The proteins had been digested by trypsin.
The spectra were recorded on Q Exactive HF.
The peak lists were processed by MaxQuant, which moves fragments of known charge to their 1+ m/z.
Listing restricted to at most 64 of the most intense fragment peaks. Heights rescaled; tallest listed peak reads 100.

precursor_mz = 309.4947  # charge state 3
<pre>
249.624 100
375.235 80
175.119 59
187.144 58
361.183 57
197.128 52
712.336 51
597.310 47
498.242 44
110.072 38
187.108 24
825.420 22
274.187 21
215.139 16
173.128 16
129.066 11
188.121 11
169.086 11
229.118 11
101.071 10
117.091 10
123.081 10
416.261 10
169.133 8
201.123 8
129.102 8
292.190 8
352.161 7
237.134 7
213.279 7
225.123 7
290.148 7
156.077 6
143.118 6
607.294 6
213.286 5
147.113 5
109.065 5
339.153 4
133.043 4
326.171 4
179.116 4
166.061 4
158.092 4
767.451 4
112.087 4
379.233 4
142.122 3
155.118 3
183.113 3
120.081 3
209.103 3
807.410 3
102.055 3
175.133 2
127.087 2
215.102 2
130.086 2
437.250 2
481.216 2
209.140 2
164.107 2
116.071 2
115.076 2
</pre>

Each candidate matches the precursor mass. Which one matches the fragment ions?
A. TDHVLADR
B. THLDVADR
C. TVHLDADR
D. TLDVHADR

Answer: D
Matched b and y fragment ions: 4 for A, 4 for B, 5 for C and 9 for D.

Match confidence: secure
Interpreted peaks:
* 110.07 = imm H
* 112.09 = imm R-NH3
* 158.09 = y(1)-NH3+
* 175.12 = y(1)+
* 187.11 = int DV-CO
* 187.14 = a(2)+
* 197.13 = b(2)-H2O+
* 201.12 = int LD-CO
* 209.10 = int HA
* 209.14 = int VH-CO
* 215.10 = int DV
* 215.14 = b(2)+
* 229.12 = int LD
* 237.13 = int VH
* 249.62 = y(4)++
* 290.15 = y(2)+
* 352.16 = int DVH
* 361.18 = y(3)+
* 481.22 = y(4)-NH3+
* 498.24 = y(4)+
* 597.31 = y(5)+
* 712.34 = y(6)+
* 807.41 = y(7)-H2O+
* 825.42 = y(7)+